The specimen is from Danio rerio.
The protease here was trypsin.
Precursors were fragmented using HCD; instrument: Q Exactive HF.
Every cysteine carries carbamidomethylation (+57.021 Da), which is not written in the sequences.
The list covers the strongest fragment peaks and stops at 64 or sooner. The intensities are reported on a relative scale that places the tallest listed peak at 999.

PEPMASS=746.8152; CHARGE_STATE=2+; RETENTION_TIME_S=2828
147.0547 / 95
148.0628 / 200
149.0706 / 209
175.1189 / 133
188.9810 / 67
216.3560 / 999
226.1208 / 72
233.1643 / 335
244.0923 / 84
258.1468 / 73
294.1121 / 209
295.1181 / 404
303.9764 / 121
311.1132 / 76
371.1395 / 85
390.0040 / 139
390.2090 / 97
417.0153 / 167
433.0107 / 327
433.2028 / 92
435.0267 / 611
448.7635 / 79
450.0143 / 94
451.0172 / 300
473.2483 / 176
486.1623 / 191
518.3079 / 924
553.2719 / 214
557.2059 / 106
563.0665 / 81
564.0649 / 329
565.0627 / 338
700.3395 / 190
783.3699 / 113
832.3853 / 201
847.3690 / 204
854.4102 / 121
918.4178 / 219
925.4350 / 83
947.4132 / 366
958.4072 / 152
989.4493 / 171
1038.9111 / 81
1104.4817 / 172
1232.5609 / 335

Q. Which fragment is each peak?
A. 175.12 -> y1 +R, 390.21 -> y3 +TN, 553.27 -> y4 +Y, 700.34 -> y5 +F, 847.37 -> y6 +M[+15.9949], 918.42 -> y7 +A, 989.45 -> y8 +A, 1104.48 -> y9 +D, 854.41 -> y7-CH4SO, 371.14 -> b3-H2O, 486.16 -> b4-H2O, 557.21 -> b5-H2O

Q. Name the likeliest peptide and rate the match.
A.
1) EMQDAAM[+15.9949]FYTNR [99%]

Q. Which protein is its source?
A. Adenylyl cyclase-associated protein (cap1, Q6YBS2), residues 153 to 164.

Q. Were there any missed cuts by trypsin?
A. Missed cleavages: none.